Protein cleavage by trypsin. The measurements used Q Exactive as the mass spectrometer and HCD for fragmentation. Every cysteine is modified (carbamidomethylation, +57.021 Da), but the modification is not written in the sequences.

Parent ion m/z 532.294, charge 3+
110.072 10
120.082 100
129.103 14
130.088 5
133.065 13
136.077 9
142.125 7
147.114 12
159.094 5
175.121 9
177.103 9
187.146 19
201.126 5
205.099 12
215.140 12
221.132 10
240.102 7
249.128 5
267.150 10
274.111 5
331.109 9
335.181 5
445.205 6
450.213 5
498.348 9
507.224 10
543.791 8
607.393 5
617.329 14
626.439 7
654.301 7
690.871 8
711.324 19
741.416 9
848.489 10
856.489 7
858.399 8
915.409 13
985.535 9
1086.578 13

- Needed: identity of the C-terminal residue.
  R, that is, arginine.

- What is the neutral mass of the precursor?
  With 1.00728 as the proton mass, (m/z − 1.00728) × 3 = 1593.860 Da.

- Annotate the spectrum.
  175.121 (y1 +R) | 498.348 (y4 +PLL) | 626.439 (y5 +K) | 856.489 (y7 +DD) | 985.535 (y8 +E) | 1086.578 (y9 +T) | 543.791 (y9(2+)) | 617.329 (y10(2+) +F) | 690.871 (y11(2+) +F) | 215.140 (b2 +IT) | 187.146 (a2) | 120.082 (imm(F))

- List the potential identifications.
  ITFFTEDDKPLLR
Certainty: almost certain
Close rivals: none